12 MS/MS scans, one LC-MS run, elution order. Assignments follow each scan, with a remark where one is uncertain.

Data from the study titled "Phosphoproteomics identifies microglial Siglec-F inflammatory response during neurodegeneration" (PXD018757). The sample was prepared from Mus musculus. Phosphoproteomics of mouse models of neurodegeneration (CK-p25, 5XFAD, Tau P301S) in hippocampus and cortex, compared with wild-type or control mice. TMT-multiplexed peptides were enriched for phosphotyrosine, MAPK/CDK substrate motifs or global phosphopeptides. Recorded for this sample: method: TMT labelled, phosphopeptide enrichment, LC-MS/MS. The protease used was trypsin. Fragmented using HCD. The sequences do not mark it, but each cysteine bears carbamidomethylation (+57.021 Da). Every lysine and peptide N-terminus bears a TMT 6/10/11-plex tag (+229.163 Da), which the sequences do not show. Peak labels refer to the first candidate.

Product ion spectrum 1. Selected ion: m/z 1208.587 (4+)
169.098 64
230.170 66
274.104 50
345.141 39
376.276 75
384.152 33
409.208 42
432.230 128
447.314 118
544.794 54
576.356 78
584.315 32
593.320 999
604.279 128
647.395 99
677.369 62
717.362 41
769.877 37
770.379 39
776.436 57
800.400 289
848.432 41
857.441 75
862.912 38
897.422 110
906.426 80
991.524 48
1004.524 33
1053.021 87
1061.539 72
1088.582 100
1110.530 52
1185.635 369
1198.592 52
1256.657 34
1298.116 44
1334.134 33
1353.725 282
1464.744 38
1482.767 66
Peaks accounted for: none
Peptide: not identified

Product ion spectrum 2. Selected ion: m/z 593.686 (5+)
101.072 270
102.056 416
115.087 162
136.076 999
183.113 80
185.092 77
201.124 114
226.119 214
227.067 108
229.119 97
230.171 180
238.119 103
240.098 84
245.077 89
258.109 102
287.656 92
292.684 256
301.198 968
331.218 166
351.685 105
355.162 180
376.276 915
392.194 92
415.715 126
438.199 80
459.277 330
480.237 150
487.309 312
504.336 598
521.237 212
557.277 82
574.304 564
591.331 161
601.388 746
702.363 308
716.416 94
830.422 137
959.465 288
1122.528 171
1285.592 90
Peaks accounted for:
* 101.072 = imm(Q)
* 102.056 = imm(E)
* 136.076 = imm(Y)
* 183.113 = VT-H2O internal
* 201.124 = VT internal
* 226.119 = PQ internal
* 227.067 = ED-H2O internal
* 229.119 = EV internal
* 230.171 = whole tag
* 240.098 = QE-H2O internal
* 245.077 = ED internal
* 258.109 = QE internal
* 292.684 = y3-NH3^2+
* 301.198 = y3^2+
* 331.218 = b1
* 355.162 = PGAE internal
* 376.276 = y1
* 459.277 = b2
* 487.309 = y2-NH3
* 504.336 = y2
* 557.277 = b3-NH3
* 574.304 = b3
* 601.388 = y3
* 702.363 = b4
* 716.416 = y4
* 830.422 = b5
* 959.465 = b6
* 1122.528 = b7
* 1285.592 = b8
Peptide: TQDQQEYYVTT[Phospho]PGAEVEDPQK
Chance of being right: 0.75
Other contenders: TQDQQEYYVT[Phospho]TPGAEVEDPQK 0.20
The fragments leave the site open.

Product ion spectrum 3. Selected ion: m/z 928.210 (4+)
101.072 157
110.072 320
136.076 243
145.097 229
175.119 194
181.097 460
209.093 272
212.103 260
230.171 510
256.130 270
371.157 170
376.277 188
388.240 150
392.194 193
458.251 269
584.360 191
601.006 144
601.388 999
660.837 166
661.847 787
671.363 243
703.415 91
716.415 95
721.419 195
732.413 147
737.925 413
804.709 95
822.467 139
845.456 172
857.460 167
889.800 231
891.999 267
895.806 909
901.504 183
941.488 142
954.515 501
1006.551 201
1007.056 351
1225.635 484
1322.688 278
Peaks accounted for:
* 110.072 = imm(H)
* 175.119 = y1
* 212.103 = PN internal
* 230.171 = whole tag
* 256.130 = GTP internal
* 388.240 = b2
* 458.251 = y3
* 584.360 = b4
* 661.847 = y13^2+
* 671.363 = y6
* 703.415 = b9^2+
* 721.419 = b5
* 737.925 = b10-H3PO4^2+
* 822.467 = b6
* 857.460 = y8
* 901.504 = b7-H2O
* 941.488 = b14-NH3^2+
* 954.515 = y9
* 1006.551 = b16-H3PO4^2+
* 1007.056 = b16-H3PO4^2+ iso1
* 1225.635 = y12
* 1322.688 = y13
Peptide: GTPVHTPKES[Phospho]PAGTPNPT[Phospho]PPSSPSVGGVPWR
Chance of being right: 0.60
Other contenders: GTPVHTPKES[Phospho]PAGT[Phospho]PNPTPPSSPSVGGVPWR 0.25
The fragments leave the site open.

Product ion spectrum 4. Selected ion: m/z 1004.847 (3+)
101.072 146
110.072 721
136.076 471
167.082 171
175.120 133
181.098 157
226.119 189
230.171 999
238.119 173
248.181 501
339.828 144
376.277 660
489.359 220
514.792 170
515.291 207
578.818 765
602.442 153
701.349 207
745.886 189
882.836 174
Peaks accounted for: none
Peptide: no confident match

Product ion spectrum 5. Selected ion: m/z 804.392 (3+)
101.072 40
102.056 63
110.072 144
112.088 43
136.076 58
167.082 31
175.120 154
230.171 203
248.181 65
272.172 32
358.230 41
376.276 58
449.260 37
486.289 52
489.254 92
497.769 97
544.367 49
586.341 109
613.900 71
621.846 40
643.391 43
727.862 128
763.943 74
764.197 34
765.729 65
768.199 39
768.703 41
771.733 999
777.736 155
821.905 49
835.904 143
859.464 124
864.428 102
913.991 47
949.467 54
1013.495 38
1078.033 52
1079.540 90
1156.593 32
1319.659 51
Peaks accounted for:
* 101.072 = imm(Q)
* 102.056 = imm(E)
* 110.072 = imm(H)
* 112.088 = imm(R-NH3)
* 136.076 = imm(Y)
* 175.120 = y1
* 230.171 = whole tag
* 489.254 = b7-NH3^2+
* 497.769 = b7^2+
* 586.341 = b4
* 643.391 = y5
* 727.862 = b11-H3PO4^2+
* 771.733 = precursor-H3PO4^3+
* 835.904 = b13-H3PO4^2+
* 859.464 = y7
* 864.428 = y14-H3PO4^2+
* 949.467 = b15-H3PO4^2+
* 1013.495 = b16-H3PO4^2+
* 1156.593 = y10-H3PO4
* 1319.659 = y11-H3PO4
Peptide: GLGEHRDYLS[Phospho]DSELNQLR
Chance of being right: 0.90

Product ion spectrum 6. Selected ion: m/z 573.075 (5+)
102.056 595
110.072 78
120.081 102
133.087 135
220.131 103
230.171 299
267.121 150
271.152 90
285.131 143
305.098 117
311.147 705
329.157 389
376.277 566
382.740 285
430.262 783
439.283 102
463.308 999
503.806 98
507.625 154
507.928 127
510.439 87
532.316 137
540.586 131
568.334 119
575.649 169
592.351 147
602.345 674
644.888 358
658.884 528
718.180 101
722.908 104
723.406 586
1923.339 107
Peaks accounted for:
* 102.056 = imm(E)
* 110.072 = imm(H)
* 230.171 = whole tag
* 376.277 = y1
* 382.740 = b4^2+
* 439.283 = b5^2+
* 463.308 = y2
* 503.806 = b6^2+
* 532.316 = b7^2+
* 592.351 = y3
* 602.345 = b9-H3PO4^2+
* 658.884 = b10-H3PO4^2+
* 723.406 = b11-H3PO4^2+
Peptide: RQLHIEGAS[Phospho]LELS[Phospho]DDDTESK
Chance of being right: 0.80
Other contenders: RQLHIEGAS[Phospho]LELSDDDT[Phospho]ESK 0.20
The fragments leave the site open.

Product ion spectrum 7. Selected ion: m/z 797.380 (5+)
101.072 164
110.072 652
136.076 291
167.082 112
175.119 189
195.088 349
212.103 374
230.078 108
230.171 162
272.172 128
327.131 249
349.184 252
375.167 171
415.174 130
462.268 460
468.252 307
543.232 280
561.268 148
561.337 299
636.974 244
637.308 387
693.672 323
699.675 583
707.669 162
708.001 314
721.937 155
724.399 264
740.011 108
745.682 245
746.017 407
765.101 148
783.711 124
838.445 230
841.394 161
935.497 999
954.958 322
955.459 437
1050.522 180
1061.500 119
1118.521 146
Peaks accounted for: none
Peptide: unknown

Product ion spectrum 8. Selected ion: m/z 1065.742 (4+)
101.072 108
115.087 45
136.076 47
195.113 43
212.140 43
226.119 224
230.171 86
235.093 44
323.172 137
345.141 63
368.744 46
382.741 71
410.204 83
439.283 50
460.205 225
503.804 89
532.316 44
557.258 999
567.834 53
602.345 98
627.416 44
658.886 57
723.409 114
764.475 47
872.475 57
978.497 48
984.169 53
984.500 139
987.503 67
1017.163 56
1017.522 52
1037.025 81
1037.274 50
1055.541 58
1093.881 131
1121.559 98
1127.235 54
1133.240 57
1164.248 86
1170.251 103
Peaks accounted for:
* 101.072 = imm(Q)
* 195.113 = PP internal
* 226.119 = QP internal
* 230.171 = whole tag
* 235.093 = y2
* 323.172 = QPP internal
* 345.141 = y3-H2O
* 382.741 = b4^2+
* 410.204 = PPQS internal
* 439.283 = b5^2+
* 460.205 = y4
* 503.804 = b6^2+
* 532.316 = b7^2+
* 557.258 = y5
* 567.834 = b8^2+
* 602.345 = b9-H3PO4^2+
* 627.416 = b3
* 658.886 = b10-H3PO4^2+
* 723.409 = b11-H3PO4^2+
* 764.475 = b4
Peptide: RQLHIEGAS[Phospho]LELS[Phospho]DDDTESKTSDVNDTQPPQSE
Chance of being right: 0.20
Other contenders: RQLHIEGAS[Phospho]LELSDDDTESKTS[Phospho]DVNDTQPPQSE 0.20; RQLHIEGAS[Phospho]LELSDDDTES[Phospho]KTSDVNDTQPPQSE 0.15; RQLHIEGAS[Phospho]LELSDDDT[Phospho]ESKTSDVNDTQPPQSE 0.10
The fragments leave the site open.

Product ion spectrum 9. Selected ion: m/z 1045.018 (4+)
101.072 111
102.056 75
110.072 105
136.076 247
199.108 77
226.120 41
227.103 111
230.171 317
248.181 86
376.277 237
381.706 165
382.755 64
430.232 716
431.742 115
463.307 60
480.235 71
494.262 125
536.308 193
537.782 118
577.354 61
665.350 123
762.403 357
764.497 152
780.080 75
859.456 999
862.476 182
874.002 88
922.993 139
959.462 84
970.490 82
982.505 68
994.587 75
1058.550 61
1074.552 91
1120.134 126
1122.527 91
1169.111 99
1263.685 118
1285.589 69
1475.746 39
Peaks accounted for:
* 101.072 = imm(Q)
* 102.056 = imm(E)
* 199.108 = PE-CO internal
* 226.120 = QP internal
* 227.103 = PE internal
* 230.171 = whole tag
* 376.277 = y1
* 381.706 = y4^2+
* 430.232 = y5^2+
* 431.742 = b5-H3PO4^2+
* 494.262 = y6^2+
* 536.308 = y2
* 537.782 = b7-H3PO4^2+
* 665.350 = y3
* 762.403 = y4
* 859.456 = y5
* 862.476 = b5-H3PO4
* 959.462 = b21^3+
* 970.490 = y6-NH3
* 1058.550 = y7
* 1074.552 = b7-H3PO4
* 1169.111 = b17-H3PO4^2+
Peptide: RLS[Phospho]LT[Phospho]PDPEKGEPPALDPESQGGEAQPPECK
Chance of being right: 0.90

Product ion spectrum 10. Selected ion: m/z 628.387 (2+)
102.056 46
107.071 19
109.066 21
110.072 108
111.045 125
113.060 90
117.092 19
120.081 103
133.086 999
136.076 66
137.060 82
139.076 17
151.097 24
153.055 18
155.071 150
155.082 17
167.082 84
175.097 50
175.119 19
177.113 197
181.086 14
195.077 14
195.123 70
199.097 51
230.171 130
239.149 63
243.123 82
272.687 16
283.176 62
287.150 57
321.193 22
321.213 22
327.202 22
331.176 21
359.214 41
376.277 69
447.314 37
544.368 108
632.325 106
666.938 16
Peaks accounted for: none
Peptide: not identified

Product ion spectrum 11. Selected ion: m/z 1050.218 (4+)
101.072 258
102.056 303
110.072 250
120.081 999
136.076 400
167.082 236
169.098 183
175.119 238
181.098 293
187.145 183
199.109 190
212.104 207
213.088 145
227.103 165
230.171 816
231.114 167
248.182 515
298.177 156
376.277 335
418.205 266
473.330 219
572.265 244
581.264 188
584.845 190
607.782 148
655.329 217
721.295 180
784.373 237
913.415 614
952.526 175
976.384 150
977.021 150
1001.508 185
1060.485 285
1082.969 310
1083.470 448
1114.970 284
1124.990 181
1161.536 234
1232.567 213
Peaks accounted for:
* 101.072 = imm(Q)
* 102.056 = imm(E)
* 120.081 = imm(F)
* 136.076 = imm(Y)
* 175.119 = y1
* 230.171 = whole tag
* 418.205 = y3
* 655.329 = b3
* 721.295 = y6
* 784.373 = b4
* 913.415 = b5
* 976.384 = y9-CH4SO
* 1060.485 = b6
* 1082.969 = y17-CH4SO^2+
* 1083.470 = y17-CH4SO^2+ iso1
* 1114.970 = y17^2+
* 1161.536 = b7
* 1232.567 = b8
Peptide: YFDEEFTAQTITIT[Phospho]PPEKYDDDGM[Oxidation]DGMDNER
Chance of being right: 0.55
Other contenders: YFDEEFTAQT[Phospho]ITITPPEKYDDDGM[Oxidation]DGMDNER 0.15; YFDEEFTAQTIT[Phospho]ITPPEKYDDDGM[Oxidation]DGMDNER 0.10; YFDEEFTAQTITITPPEKY[Phospho]DDDGM[Oxidation]DGMDNER 0.05
The fragments leave the site open.

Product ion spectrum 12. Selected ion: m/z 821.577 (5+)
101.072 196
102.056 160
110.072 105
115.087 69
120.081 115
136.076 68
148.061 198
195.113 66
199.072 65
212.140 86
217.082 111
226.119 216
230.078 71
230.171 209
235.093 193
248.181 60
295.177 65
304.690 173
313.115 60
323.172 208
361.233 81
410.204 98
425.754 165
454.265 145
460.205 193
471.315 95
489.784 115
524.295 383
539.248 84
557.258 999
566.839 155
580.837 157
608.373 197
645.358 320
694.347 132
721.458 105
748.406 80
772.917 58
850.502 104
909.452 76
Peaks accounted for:
* 101.072 = imm(Q)
* 102.056 = imm(E)
* 110.072 = imm(H)
* 148.061 = y1
* 195.113 = PP internal
* 217.082 = y2-H2O
* 226.119 = QP internal
* 230.078 = ND internal
* 230.171 = whole tag
* 235.093 = y2
* 304.690 = b3^2+
* 323.172 = QPP internal
* 361.233 = b4^2+
* 410.204 = PPQS internal
* 425.754 = b5^2+
* 454.265 = b6^2+
* 460.205 = y4
* 471.315 = b2
* 489.784 = b7^2+
* 524.295 = b8-H3PO4^2+
* 539.248 = y5-H2O
* 557.258 = y5
* 580.837 = b9-H3PO4^2+
* 608.373 = b3
* 645.358 = b10-H3PO4^2+
* 694.347 = b10^2+
* 721.458 = b4
* 850.502 = b5
Peptide: QLHIEGAS[Phospho]LELSDDDTESKTS[Phospho]DVNDTQPPQSE
Chance of being right: 0.20
Other contenders: QLHIEGAS[Phospho]LELSDDDTES[Phospho]KTSDVNDTQPPQSE 0.20; QLHIEGAS[Phospho]LELS[Phospho]DDDTESKTSDVNDTQPPQSE 0.15; QLHIEGAS[Phospho]LELSDDDTESKTSDVNDT[Phospho]QPPQSE 0.15
The fragments leave the site open.